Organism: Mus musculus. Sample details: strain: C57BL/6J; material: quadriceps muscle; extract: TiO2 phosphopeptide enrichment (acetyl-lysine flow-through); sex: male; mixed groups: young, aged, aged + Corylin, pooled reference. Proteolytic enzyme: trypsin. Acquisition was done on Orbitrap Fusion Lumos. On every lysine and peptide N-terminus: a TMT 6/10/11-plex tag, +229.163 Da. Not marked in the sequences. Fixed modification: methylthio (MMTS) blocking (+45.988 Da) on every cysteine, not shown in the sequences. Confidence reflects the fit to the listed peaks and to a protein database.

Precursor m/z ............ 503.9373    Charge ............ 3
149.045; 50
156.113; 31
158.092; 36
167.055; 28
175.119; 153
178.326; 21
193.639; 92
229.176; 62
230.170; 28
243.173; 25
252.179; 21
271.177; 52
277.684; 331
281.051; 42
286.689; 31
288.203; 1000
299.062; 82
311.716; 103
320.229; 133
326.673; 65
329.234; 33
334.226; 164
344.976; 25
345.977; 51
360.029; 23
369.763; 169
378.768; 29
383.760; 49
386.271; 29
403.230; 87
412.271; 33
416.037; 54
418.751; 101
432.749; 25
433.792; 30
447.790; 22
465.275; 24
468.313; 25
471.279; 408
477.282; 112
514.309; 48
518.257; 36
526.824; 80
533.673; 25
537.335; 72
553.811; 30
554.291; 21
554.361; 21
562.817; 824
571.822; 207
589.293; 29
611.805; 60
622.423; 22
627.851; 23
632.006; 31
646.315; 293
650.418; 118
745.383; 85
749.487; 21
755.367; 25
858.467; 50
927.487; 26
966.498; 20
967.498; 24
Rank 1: RVS[Phospho]LVGADDLR
Confidence: 0.99
Formula: C58[13C]4H110N18[15N]O22P
Precursor error: -0.9 ppm
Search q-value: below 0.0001
Fragment matches: {"175.119": "y1", "288.203": "y2", "403.230": "y3", "518.257": "y4", "589.293": "y5", "646.315": "y6", "745.383": "y7", "858.467": "y8", "386.271": "b1", "193.639": "b1²⁺", "243.173": "b2²⁺", "326.673": "b3²⁺", "432.749": "b5²⁺", "554.291": "b8²⁺", "611.805": "b9²⁺", "158.092": "y1-NH3", "271.177": "y2-NH3", "927.487": "y9-H3PO4", "468.313": "b2-NH3", "554.361": "b3-H3PO4", "277.684": "b3-H3PO4²⁺", "334.226": "b4-H3PO4²⁺", "383.760": "b5-H3PO4²⁺", "412.271": "b6-H3PO4²⁺", "447.790": "b7-H3PO4²⁺", "562.817": "b9-H3PO4²⁺", "471.279": "prec-H3PO4³⁺", "230.170": "tag ion"}